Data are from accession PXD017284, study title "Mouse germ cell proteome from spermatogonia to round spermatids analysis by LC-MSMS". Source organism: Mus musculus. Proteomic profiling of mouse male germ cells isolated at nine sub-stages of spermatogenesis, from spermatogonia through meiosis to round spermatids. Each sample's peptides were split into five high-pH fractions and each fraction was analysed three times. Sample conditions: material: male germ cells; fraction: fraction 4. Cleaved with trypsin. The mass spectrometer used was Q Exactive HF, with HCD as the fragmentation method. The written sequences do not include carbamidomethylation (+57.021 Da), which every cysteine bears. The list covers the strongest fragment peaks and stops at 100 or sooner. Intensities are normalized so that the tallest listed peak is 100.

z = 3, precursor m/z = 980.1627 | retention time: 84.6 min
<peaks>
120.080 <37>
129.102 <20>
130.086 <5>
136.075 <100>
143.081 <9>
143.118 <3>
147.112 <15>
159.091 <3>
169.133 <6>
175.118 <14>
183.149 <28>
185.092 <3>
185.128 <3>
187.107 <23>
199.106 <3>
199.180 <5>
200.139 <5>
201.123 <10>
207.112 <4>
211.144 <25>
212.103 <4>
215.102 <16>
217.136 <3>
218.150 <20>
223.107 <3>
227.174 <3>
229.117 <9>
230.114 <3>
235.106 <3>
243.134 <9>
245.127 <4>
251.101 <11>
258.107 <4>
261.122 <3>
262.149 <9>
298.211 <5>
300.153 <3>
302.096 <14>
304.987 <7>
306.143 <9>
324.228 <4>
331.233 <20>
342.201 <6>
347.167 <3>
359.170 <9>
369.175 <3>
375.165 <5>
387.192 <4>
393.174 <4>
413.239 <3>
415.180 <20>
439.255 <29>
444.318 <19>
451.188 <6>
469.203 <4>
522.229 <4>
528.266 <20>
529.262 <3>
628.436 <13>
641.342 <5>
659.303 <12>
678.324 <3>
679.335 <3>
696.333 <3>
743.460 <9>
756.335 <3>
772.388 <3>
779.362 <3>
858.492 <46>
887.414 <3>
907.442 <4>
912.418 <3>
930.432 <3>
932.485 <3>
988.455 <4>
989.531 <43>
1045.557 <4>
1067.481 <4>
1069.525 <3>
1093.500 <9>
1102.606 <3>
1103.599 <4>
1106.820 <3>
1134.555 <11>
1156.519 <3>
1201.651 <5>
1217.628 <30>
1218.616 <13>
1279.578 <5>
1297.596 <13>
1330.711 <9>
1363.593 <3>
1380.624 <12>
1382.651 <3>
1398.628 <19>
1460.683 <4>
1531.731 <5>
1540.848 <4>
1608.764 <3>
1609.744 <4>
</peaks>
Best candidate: AAYSFYNIHTETPLLDLMN(+0.98)DALIIAK
P(correct): 99%
Lower-ranked matches: none
Bond coverage: 18 of 25
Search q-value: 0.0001
Protein: Glycylpeptide N-tetradecanoyltransferase 2 (Nmt2, O70311)
Taxon: Mus musculus
Neutral mass: 2937.466 Da
Identified fragments: 136.075 (imm(Y)) | 858.492 (y8) | 989.531 (y9) | 120.080 (imm(F)) | 1217.628 (y11) | 439.255 (int. PLLD) | 183.149 (int. PL-CO) | 211.144 (int. PL) | 415.180 (int. N(+0.98)DAL) | 129.102 (y1-H2O) | 331.233 (y3) | 218.150 (y2) | 444.318 (y4) | 1398.628 (b12) | 147.112 (y1) | 302.096 (int. N(+0.98)DA) | 628.436 (y6) | 1297.596 (b11) | 1380.624 (b12-H2O) | 251.101 (int. YS) | 201.123 (y2-NH3) | 743.460 (y7) | 1330.711 (y12) | 143.081 (b2) | 229.117 (int. LD) | 306.143 (b3) | 342.201 (int. LLD) | 199.180 (int. LL-CO) | 130.086 (y1-NH3) | 1279.578 (b11-H2O) | 200.139 (y2-H2O) | 375.165 (b4-H2O) | 298.211 (int. ALI) | 522.229 (b5-H2O) | 393.174 (b4) | 207.112 (int. AY-CO) | 1540.848 (y14) | 1067.481 (b9) | 1103.599 (y10 iso1) | 324.228 (int. PLL) | 469.203 (int. AYSF) | 1608.764 (b14) | 930.432 (b8) | 227.174 (int. LL) | 223.107 (int. YS-CO) | 1102.606 (y10) | 235.106 (int. AY) | 185.128 (int. AL) | 413.239 (int. DALI) | 300.153 (int. DAL) | 199.106 (int. TP) | 912.418 (b8-H2O)